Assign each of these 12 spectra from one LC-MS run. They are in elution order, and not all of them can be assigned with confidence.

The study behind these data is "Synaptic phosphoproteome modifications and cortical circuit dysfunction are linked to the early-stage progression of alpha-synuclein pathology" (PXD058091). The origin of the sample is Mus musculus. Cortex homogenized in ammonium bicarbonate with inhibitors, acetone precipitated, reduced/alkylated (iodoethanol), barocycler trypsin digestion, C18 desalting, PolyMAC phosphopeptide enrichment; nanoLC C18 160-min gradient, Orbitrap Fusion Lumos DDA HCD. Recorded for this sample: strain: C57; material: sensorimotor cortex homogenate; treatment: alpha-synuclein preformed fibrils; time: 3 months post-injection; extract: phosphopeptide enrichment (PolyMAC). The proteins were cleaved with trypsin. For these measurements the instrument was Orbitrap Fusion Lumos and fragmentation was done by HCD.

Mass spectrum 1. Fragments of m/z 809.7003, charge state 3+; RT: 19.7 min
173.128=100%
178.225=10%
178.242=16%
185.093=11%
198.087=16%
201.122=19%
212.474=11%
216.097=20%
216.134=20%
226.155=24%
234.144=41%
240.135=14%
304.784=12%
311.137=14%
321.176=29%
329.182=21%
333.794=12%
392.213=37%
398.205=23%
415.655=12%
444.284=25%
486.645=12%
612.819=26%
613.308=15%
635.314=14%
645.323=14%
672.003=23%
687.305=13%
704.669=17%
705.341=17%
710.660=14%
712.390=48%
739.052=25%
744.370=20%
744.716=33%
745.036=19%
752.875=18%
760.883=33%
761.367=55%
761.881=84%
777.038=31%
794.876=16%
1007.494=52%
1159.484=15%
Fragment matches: 234.144: y2 +SK, 321.176: y3 +S, 392.213: y4 +A, 1007.494: y11, 201.122: b2 +SI, 329.182: b3 +Q, 216.134: y2-H2O, 398.205: b4-H3PO4, 173.128: a2, 777.038: precursor-H3PO4+++
Putative peptide: SIQS(ph)VKTSRDAS(ph)PSSSSAVASSK
Reliability: about even, 45%
Could also be: SIQSVKTS(ph)RDAS(ph)PSSSSAVASSK (less likely, 20%); SIQSVKT(ph)SRDAS(ph)PSSSSAVASSK (less likely, 10%)
The peaks do not settle the modification site.

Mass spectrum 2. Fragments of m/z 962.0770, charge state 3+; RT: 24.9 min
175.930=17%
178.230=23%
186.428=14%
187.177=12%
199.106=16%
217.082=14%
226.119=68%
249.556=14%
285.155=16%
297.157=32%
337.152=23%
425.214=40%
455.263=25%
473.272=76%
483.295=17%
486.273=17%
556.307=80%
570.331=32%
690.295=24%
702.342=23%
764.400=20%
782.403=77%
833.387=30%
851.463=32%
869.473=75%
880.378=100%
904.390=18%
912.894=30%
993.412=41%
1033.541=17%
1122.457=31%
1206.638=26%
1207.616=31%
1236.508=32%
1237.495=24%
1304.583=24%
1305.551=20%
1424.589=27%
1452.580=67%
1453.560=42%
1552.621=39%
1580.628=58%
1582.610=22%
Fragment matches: 473.272: y4, 880.378: y7 +PET(ph), 1304.583: y11, 486.273: b4, 702.342: b6 +SE, 833.387: b7 +M, 993.412: b8 +C(cam), 1122.457: b9 +E, 1236.508: b10 +N, 1452.580: b12 +SE, 1580.628: b13 +Q, 1305.551: b22++, 455.263: y4-H2O, 556.307: y5-H3PO4, 782.403: y7-H3PO4, 199.106: int PT, 217.082: int SE, 226.119: int QP, 297.157: int PQA, 425.214: int QPQA
Putative peptide: ETVRSEMC(cam)ENSEQPQAQPET(ph)PTQK
Reliability: almost certain, 98%
PTMs: carbamidomethylation on C8 and phosphorylation on T20; Taxon: Mus musculus

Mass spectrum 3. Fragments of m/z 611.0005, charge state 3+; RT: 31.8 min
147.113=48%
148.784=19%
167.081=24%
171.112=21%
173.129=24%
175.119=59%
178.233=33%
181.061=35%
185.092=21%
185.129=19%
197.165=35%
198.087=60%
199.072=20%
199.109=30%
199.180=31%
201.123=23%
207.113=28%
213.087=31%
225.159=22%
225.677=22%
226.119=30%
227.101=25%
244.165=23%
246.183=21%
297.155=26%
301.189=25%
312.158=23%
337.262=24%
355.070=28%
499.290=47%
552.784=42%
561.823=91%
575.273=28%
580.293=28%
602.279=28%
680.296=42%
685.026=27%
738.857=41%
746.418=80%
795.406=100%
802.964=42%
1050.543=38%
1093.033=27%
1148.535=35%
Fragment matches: 147.113: y1 +K, 244.165: y2 +P, 301.189: y3 +G, 499.290: y5 +PT, 1148.535: y10, 738.857: y14++, 795.406: y15++ +I, 746.418: y15-H3PO4++, 802.964: y16-H3PO4++, 225.159: b2-NH3, 337.262: b3-H2O
Putative peptide: KLIGTAVPQRTS(ph)PTGPK
Reliability: highly likely, 85%
Could also be: KLIGTAVPQRT(ph)SPTGPK (less likely, 10%)
The peaks do not settle the modification site.
PTMs: phosphorylation on S12; Taxon: Mus musculus

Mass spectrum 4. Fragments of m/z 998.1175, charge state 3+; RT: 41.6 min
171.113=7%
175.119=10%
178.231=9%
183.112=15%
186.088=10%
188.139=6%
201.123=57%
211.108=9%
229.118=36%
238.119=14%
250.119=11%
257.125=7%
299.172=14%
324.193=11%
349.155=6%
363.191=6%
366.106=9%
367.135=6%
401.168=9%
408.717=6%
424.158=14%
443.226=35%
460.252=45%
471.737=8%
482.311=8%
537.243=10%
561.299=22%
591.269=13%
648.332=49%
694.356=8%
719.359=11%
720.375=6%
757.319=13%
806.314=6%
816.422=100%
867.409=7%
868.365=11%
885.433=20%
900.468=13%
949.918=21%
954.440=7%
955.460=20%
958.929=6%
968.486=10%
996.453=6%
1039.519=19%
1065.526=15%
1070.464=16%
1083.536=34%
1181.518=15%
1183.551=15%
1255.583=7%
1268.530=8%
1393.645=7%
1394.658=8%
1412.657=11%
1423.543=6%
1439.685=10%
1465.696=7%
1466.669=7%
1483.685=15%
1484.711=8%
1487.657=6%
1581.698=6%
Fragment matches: 175.119: y1 +R, 460.252: y4 +PST, 561.299: y5 +T, 648.332: y6 +S, 719.359: y7 +A, 816.422: y8 +P, 408.717: y8++, 1181.518: y11 +PTS(ph), 591.269: y11++, 1581.698: y15, 229.118: b2 +EV, 443.226: y4-NH3, 885.433: y9-H3PO4, 1083.536: y11-H3PO4, 1483.685: y15-H3PO4, 868.365: y17-H2O++, 211.108: b2-H2O, 324.193: b3-H2O, 694.356: b7-H2O, 1393.645: b14-H2O, 996.453: b20-H2O++, 201.123: a2, 171.113: int LG, 186.088: int GQ, 257.125: int QQ, 299.172: int LGQ, 366.106: int PTS(ph), 367.135: int HGGD, 401.168: int PSSE, 1394.658: b14-H2O iso1
Putative peptide: EVLGQQGYIGHGGDPSSEPTS(ph)PASTPSTR
Reliability: highly likely, 85%
PTMs: phosphorylation on S21; Taxon: Mus musculus

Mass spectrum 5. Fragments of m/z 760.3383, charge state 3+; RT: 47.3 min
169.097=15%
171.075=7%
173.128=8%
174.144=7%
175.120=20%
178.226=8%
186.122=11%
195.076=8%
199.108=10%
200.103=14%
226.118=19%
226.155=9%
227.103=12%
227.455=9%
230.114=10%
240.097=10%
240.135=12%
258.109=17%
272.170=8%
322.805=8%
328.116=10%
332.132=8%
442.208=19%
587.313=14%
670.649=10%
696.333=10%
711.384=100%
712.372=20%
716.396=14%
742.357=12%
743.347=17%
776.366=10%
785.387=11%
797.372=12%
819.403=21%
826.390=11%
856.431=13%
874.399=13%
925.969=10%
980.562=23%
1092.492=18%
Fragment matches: 175.120: y1 +R, 587.313: y5, 819.403: y7 +TM, 1092.492: y10 +DSA, 240.097: b2 +(pyro)-QQ, 696.333: b6, 743.347: y14-H3PO4++
Putative peptide: (pyro)-QQTQQVQS(ph)PVDSATMSPVER
Reliability: highly likely, 90%
PTMs: cyclisation to pyroglutamate on the N-terminus and phosphorylation on S8; Taxon: Mus musculus

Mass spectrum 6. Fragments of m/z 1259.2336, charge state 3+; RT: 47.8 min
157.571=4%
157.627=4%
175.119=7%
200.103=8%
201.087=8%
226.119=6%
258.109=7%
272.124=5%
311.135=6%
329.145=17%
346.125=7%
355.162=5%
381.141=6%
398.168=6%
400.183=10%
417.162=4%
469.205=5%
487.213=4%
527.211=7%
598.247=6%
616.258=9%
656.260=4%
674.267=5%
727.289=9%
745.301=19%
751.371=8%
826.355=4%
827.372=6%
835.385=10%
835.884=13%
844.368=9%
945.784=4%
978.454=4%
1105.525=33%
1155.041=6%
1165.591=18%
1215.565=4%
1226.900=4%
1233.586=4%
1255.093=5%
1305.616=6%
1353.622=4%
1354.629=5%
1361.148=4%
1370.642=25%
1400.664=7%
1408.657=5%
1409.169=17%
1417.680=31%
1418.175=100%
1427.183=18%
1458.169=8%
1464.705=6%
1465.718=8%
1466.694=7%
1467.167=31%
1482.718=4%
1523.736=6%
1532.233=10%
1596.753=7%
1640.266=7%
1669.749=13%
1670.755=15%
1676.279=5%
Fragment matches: 175.119: y1 +R, 226.119: y3++ +FE, 751.371: y6 +ATQ, 1105.525: y9 +PQE, 1233.586: y10 +Q, 1669.749: y14, 835.385: y14++, 200.103: b3 +AGA, 329.145: b4 +E, 400.183: b5 +A, 487.213: b6 +S, 616.258: b7 +E, 745.301: b8 +E, 844.368: b9 +V, 1370.642: b14, 1215.565: y10-H2O, 1417.680: y26-H3PO4++, 311.135: b4-H2O, 469.205: b6-H2O, 598.247: b7-H2O, 727.289: b8-H2O, 826.355: b9-H2O, 1353.622: b14-NH3, 201.087: int AE, 258.109: int QE, 272.124: int AEA, 346.125: int SEE, 355.162: int PQE, 417.162: int EASE, 835.884: y14++ iso1, 1354.629: b14-NH3 iso1, 1418.175: y26-H3PO4++ iso1, 1670.755: y14 iso1
Putative peptide: AGAEASEEVPQTSLSSARPGT(ph)PSDHQPQEATQFER
Reliability: less likely, 35%
Could also be: AGAEASEEVPQTS(ph)LSSARPGTPSDHQPQEATQFER (less likely, 15%); AGAEASEEVPQTSLSS(ph)ARPGTPSDHQPQEATQFER (less likely, 15%); AGAEASEEVPQTSLS(ph)SARPGTPSDHQPQEATQFER (less likely, 15%)
The peaks do not settle the modification site.

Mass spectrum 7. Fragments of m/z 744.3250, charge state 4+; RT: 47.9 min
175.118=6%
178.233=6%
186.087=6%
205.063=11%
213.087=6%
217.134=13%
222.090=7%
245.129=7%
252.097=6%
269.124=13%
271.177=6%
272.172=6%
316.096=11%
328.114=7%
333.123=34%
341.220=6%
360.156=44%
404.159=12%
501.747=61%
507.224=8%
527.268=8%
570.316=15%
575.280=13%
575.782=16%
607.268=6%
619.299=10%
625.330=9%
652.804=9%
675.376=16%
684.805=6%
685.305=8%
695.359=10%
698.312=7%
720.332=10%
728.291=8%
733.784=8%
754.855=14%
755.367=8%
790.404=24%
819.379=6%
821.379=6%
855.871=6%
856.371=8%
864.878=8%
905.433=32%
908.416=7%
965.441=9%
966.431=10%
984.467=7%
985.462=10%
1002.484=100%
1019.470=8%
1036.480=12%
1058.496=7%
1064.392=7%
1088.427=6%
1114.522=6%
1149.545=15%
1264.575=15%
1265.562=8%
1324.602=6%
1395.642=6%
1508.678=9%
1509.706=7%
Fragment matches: 675.376: y6, 790.404: y7 +D, 905.433: y8 +D, 1002.484: y9 +P, 501.747: y9++, 1149.545: y10 +F, 575.280: y10++, 1264.575: y11 +D, 1508.678: y13 +PF, 754.855: y13++, 966.431: y17++, 205.063: b2 +M(ox)G, 333.123: b3 +Q, 404.159: b4 +A, 733.784: b14++, 984.467: y9-H2O, 985.462: y9-NH3, 1114.522: y20-H3PO4++, 269.124: b3-CH4SO, 316.096: b3-NH3, 684.805: b14-H3PO4++, 186.087: int GQ, 213.087: int PD, 217.134: int PF-CO, 245.129: int PF, 328.114: int PDD, 360.156: int PFD, 507.224: int PFDF, 575.782: y10++ iso1, 685.305: b14-H3PO4++ iso1
Putative peptide: M(ox)GQAGSTIS(ph)NSHAQPFDFPDDSQNAKK
Reliability: about even, 45%
Could also be: M(ox)GQAGSTISNS(ph)HAQPFDFPDDSQNAKK (less likely, 20%); M(ox)GQAGS(ph)TISNSHAQPFDFPDDSQNAKK (less likely, 10%); M(ox)GQAGST(ph)ISNSHAQPFDFPDDSQNAKK (less likely, 10%)
The peaks do not settle the modification site.
Taxon: Mus musculus

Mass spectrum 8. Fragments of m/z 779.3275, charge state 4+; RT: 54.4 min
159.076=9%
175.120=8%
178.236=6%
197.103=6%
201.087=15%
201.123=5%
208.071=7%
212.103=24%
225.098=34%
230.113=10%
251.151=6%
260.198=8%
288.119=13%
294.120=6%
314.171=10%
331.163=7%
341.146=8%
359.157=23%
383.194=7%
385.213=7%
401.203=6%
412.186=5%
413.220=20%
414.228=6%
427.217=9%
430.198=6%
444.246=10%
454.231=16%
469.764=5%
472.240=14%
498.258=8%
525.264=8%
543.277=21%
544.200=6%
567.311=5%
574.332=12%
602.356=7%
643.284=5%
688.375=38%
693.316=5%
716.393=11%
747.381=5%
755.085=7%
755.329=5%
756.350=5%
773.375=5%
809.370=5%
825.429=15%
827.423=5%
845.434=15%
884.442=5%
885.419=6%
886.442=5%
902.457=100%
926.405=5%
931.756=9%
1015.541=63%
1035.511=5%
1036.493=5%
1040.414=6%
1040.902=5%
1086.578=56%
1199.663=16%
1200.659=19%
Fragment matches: 175.120: y1 +R, 574.332: y5, 688.375: y6 +N, 825.429: y7 +H, 413.220: y7++, 469.764: y8++ +L, 225.098: b2 +SH, 294.120: b3-H3PO4, 197.103: a2
Putative peptide: SHS(ph)ANDSEEFFREDDSGADLHNATNLR
Reliability: more likely than not, 70%
Could also be: SHSANDS(ph)EEFFREDDSGADLHNATNLR (less likely, 15%); SHSANDSEEFFREDDS(ph)GADLHNATNLR (less likely, 5%)
The peaks do not settle the modification site.
Apparently also in the isolation window: ASAELALGENNEVLK/2 at m/z 779.41, with 159.076: b2, 230.113: b3, 260.198: y2, 359.157: b4, 472.240: b5, 543.277: b6, 602.356: y5, 716.393: y6, 845.434: y7, 902.457: y8, 1015.541: y9, 1086.578: y10, 1199.663: y11

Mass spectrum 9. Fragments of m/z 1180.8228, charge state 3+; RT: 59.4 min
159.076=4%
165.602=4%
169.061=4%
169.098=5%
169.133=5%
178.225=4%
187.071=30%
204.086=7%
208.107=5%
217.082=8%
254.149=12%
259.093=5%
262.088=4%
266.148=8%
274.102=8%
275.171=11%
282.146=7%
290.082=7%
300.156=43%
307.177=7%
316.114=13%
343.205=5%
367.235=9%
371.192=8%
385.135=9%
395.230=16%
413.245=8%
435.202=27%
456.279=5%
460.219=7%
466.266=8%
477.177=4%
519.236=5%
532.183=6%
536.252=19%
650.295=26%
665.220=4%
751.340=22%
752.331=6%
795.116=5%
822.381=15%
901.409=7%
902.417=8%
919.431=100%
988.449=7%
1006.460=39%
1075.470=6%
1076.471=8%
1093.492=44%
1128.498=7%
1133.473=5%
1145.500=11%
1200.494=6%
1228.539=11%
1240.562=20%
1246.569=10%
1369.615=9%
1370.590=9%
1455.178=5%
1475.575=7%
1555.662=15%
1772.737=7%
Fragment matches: 275.171: y3 +GAK, 435.202: y4 +C(cam), 536.252: y5 +T, 650.295: y6 +N, 751.340: y7 +T, 822.381: y8 +A, 919.431: y9 +P, 460.219: y9++, 1006.460: y10 +S, 1093.492: y11 +S, 1240.562: y12 +F, 1369.615: y13 +E, 1555.662: y15 +GE, 187.071: b2 +EG, 300.156: b3 +I, 413.245: b4 +L, 1145.500: b10, 1246.569: b11 +T, 901.409: y9-H2O, 902.417: y9-NH3, 988.449: y10-H2O, 1075.470: y11-H2O, 1076.471: y11-NH3, 169.061: b2-H2O, 282.146: b3-H2O, 395.230: b4-H2O, 466.266: b5-H2O, 1128.498: b10-NH3, 1228.539: b11-H2O, 159.076: a2, 169.098: int PA, 217.082: int SE, 259.093: int EE, 262.088: int TC(cam), 274.102: int SEG, 290.082: int C(cam)E, 316.114: int EGE, 477.177: int TNTC(cam)
Putative peptide: EGILADC(cam)EKETC(cam)S(ph)PVSEGEEFSSPATNTC(cam)GAK
Reliability: highly likely, 85%
Could also be: EGILADC(cam)EKETC(cam)SPVS(ph)EGEEFSSPATNTC(cam)GAK (less likely, 10%)
The peaks do not settle the modification site.
PTMs: carbamidomethylation on C7, carbamidomethylation on C12, phosphorylation on S13 and carbamidomethylation on C29; Taxon: Mus musculus

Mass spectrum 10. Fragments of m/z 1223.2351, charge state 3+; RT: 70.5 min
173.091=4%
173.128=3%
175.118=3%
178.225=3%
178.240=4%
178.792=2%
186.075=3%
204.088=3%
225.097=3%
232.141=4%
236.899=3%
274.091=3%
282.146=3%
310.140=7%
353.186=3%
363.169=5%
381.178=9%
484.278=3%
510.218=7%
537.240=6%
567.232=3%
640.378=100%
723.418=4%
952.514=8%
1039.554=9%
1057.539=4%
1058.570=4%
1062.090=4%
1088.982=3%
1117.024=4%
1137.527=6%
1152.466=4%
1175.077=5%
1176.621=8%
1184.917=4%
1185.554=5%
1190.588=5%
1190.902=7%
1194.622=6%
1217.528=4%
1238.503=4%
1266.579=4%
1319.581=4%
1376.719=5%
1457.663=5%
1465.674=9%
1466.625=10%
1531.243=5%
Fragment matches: 175.118: y1 +R, 232.141: y2 +G, 640.378: y6, 1137.527: y11, 310.140: b3 +(pyro)-QPT, 381.178: b4 +A, 510.218: b5 +E, 567.232: b6 +G, 1238.503: b13, 1466.625: b15 +VE, 723.418: y7-H3PO4, 952.514: y10-H3PO4, 1039.554: y11-H3PO4, 1176.621: y12-H3PO4, 1376.719: y14-H3PO4, 1457.663: y14-NH3, 363.169: b4-H2O, 1088.982: b22-NH3++, 1465.674: b30-H3PO4++, 282.146: a3, 1190.588: precursor-H3PO4+++, 173.091: int TA, 225.097: int HS
Putative peptide: (pyro)-QPTAEGSGSDTHSVESLTAQNLSLHSGTAT(ph)PPLTGR
Reliability: more likely than not, 75%
Could also be: (pyro)-QPTAEGSGSDTHSVESLTAQNLSLHSGT(ph)ATPPLTGR (less likely, 10%)
The peaks do not settle the modification site.

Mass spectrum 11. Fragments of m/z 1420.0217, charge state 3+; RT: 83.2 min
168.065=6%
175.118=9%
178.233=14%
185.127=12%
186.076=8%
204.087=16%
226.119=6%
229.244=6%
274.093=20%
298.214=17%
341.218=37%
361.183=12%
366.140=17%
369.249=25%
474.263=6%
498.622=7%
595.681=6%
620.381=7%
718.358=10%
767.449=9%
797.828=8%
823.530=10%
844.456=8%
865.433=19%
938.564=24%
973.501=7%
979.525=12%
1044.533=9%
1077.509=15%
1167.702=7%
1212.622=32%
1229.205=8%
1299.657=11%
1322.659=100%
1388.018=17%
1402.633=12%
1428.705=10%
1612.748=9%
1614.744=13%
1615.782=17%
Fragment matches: 175.118: y1 +R, 361.183: y3 +GE, 474.263: y4 +L, 844.456: y7 +EQL, 973.501: y8 +E, 1044.533: y9 +A, 1212.622: y11 +PA, 1299.657: y12 +S, 1428.705: y13 +E, 1614.744: y15 +GE, 185.127: b2 +IA, 298.214: b3 +L, 369.249: b4 +A, 823.530: b8, 938.564: b9 +D, 1322.659: b25++
Putative peptide: IALALNKVDGPDVALKDS(ph)DQVAQSDGEESPAAEEQLLGER
Reliability: about even, 55%
Could also be: IALALNKVDGPDVALKDSDQVAQS(ph)DGEESPAAEEQLLGER (less likely, 35%)
The peaks do not settle the modification site.
Taxon: Mus musculus

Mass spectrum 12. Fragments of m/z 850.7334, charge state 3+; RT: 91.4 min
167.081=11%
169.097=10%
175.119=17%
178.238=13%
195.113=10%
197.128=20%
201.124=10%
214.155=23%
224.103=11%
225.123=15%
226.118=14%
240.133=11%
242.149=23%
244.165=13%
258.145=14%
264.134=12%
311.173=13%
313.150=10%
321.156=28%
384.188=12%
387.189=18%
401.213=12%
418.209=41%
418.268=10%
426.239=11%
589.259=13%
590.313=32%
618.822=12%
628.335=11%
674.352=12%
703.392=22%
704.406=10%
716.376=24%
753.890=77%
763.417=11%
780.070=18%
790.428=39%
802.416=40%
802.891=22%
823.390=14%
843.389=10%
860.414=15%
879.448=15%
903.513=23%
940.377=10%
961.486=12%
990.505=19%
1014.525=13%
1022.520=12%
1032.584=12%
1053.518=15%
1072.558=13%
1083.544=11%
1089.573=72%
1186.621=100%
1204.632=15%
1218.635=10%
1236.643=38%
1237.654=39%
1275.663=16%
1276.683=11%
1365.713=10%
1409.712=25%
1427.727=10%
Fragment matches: 590.313: y5, 703.392: y6 +L, 790.428: y7 +S, 903.513: y8 +L, 1089.573: y10 +GE, 1236.643: y11 +F, 618.822: y11++, 242.149: b2 +QL, 258.145: y2-H2O, 387.189: y3-H2O, 1072.558: y10-NH3, 1218.635: y11-H2O, 225.123: b2-NH3, 311.173: b3-H3PO4, 214.155: a2, 1237.654: y11 iso1
Putative peptide: QLS(ph)PES(ph)LGTLQFGELSLGKEEK
Reliability: more likely than not, 65%
Could also be: QLS(ph)PESLGT(ph)LQFGELSLGKEEK (less likely, 20%)
The peaks do not settle the modification site.
Taxon: Mus musculus